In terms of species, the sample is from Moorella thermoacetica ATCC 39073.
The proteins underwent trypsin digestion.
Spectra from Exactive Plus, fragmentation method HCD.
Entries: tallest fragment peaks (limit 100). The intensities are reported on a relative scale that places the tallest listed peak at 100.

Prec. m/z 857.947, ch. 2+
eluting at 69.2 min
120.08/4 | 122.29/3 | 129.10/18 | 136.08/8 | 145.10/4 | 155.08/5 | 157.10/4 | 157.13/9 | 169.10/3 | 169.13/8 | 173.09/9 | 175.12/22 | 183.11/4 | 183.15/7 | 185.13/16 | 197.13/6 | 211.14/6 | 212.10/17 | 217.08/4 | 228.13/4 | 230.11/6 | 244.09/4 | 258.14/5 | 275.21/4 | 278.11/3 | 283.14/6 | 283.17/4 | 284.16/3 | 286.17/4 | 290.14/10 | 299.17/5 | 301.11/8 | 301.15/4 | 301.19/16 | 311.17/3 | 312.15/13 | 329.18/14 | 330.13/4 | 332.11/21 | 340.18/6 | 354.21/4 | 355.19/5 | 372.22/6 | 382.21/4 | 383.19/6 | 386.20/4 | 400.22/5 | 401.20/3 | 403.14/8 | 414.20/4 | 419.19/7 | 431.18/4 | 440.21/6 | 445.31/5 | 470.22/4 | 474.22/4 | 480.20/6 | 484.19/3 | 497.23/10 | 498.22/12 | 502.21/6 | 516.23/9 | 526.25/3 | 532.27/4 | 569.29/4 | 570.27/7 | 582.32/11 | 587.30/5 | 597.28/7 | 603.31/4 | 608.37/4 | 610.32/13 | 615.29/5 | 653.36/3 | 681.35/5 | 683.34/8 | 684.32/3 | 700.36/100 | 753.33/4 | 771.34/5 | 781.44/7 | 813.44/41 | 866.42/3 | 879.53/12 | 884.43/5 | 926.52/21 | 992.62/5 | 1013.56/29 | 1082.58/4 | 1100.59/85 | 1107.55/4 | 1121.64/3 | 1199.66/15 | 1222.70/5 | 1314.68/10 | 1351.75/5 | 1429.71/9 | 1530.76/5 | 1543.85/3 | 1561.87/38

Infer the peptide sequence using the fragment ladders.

Neutral mass 1713.879 Da (precursor m/z 857.947, 2+).

In the y series, reading runs from the C-terminus and begins at water plus a proton (19.018):
y1 175.12: +156.10 = R
y2 290.14: +115.02 = D
y3 419.19: +129.05 = E
y4 532.27: +113.08 = L/I
y5 603.31: +71.04 = A
y6 700.36: +97.05 = P
y7 813.44: +113.08 = L/I
y8 926.52: +113.08 = L/I
y9 1013.56: +87.04 = S
y10 1100.59: +87.03 = S
y11 1199.66: +99.07 = V
y12 1314.68: +115.02 = D
y13 1429.71: +115.03 = D
y14 1530.76: +101.05 = T
From the end of the y ladder to the whole peptide (MH+): 184.13 = a gap, perhaps A + L/I

b series | from N-terminus | start H+ (1.007):
b2 185.13: +184.12 = a gap, perhaps A + L/I
b3 286.17: +101.04 = T
b4 401.20: +115.03 = D
b5 516.23: +115.03 = D
b6 615.29: +99.06 = V

From these steps alone: (184.12 Da)TDDVSSLLPALEDR. I and L are not distinguished.

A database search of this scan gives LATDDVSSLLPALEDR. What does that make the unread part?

LA accounts for the 184.12 gap (calc. 184.121).
Whole peptide: calculated 1713.878 Da, measured 1713.879.

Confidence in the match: almost certain
Peak labels: y(1) at 175.12 | y(2) at 290.14 | y(3) at 419.19 | y(4) at 532.27 | y(5) at 603.31 | y(6) at 700.36 | y(7) at 813.44 | y(8) at 926.52 | y(9) at 1013.56 | y(10) at 1100.59 | y(11) at 1199.66 | y(12) at 1314.68 | y(13) at 1429.71 | y(14) at 1530.76 | b(2) at 185.13 | b(3) at 286.17 | b(4) at 401.20 | b(5) at 516.23 | b(6) at 615.29 | y(10)-18 at 1082.58 | b(4)-18 at 383.19 | b(5)-18 at 498.22 | b(6)-18 at 597.28 | b(8)-18 at 771.34 | b(9)-18 at 884.43 | a(2) at 157.13 | a(6) at 587.30 | int(PA) at 169.10 | int(LP-28) at 183.15 | int(LP) at 211.14 | int(TD) at 217.08 | int(DDV) at 330.13 | int(TDD) at 332.11 | int(TDDV) at 431.18 | int(PALED) at 526.25
Probable co-eluting peptide: ATGVAPVDQGIPIETEIGTLYGIKK, charge 3, m/z 857.47; its peaks: b(2) at 173.09 | b(3) at 230.11 | y(2) at 275.21 | b(4) at 329.18 | b(5) at 400.22 | y(4) at 445.31 | y(5) at 608.37 | y(8) at 879.53 | y(9) at 992.62 | y(11) at 1222.70 | y(12) at 1351.75 | y(14) at 1561.87